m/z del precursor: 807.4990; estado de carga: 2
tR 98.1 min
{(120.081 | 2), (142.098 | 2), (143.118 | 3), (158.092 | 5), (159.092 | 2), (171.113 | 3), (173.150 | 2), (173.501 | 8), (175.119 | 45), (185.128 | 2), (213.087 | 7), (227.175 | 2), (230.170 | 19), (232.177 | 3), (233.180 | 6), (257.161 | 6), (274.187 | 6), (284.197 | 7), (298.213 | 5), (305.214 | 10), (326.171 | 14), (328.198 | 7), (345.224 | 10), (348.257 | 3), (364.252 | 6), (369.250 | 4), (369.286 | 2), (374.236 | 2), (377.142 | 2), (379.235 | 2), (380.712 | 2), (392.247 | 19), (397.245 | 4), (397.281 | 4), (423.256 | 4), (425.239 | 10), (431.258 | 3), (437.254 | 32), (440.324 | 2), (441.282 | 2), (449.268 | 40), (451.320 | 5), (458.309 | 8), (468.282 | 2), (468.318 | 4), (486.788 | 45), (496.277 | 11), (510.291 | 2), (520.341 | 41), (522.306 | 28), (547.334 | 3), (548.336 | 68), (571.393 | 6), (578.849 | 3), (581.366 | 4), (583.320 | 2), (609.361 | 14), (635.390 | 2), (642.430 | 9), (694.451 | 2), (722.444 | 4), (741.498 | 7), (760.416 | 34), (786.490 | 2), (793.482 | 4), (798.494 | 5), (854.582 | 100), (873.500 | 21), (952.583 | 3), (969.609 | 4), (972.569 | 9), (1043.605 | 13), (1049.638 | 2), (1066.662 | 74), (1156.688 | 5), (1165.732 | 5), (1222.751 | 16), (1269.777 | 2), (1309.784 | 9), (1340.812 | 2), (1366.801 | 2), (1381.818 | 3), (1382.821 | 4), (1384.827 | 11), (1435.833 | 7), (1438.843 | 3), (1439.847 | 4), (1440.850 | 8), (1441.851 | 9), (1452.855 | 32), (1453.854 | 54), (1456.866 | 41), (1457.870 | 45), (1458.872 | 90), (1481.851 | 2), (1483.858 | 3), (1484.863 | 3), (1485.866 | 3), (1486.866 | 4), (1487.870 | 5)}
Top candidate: (+304.21)-SGVPDLVALLAVR (99%)
Calculated monoisotopic mass: 1612.9837 Da
Precursor mass error: -0.1 ppm
Intensity explained: 55%
Bonds covered: 12 of 12
Protein match: PNMA family member 8B (Pnma8b, D3ZQN3)
Residues: 282-294
Species: Rattus norvegicus
Precursor neutral mass: 1612.983 Da
Order not fixed by the main ion series: none
Fragment annotation: y1 175.119 | y2 274.187 | y3 345.224 | y4 458.309 | y5 571.393 | y6 642.430 | y7 741.498 | y8 854.582 | y9 969.609 | y10 1066.662 | y11 1165.732 | y12 1222.751 | b1 392.247 | b2 449.268 | b3 548.336 | b5 760.416 | b6 873.500 | b7 972.569 | b8 1043.605 | b9 1156.688 | b10 1269.777 | b11 1340.812 | y1-NH3 158.092 | y2-NH3 257.161 | y3-NH3 328.198 | y4-NH3 441.282 | y9-NH3 952.583 | y10-NH3 1049.638 | b2-H2O 431.258 | a1 364.252 | a3 520.341 | precursor-H2O^2 798.494 | VA-CO internal 143.118 | VA internal 171.113 | AL internal 185.128 | PD internal 213.087 | LL internal 227.175 | LVA internal 284.197 | ALL internal 298.213 | PDL internal 326.171 | ALLA internal 369.250 | LVAL internal 397.281 | VPDL internal 425.239 | PDLVA internal 496.277 | PDLVAL internal 609.361 | intact tag 305.214

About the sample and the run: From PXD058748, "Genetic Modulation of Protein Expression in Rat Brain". The specimen is from Rattus norvegicus. Sample details: material: whole brain. Peptides were produced with trypsin as the protease. Fragmentation: HCD; instrument: Orbitrap Fusion.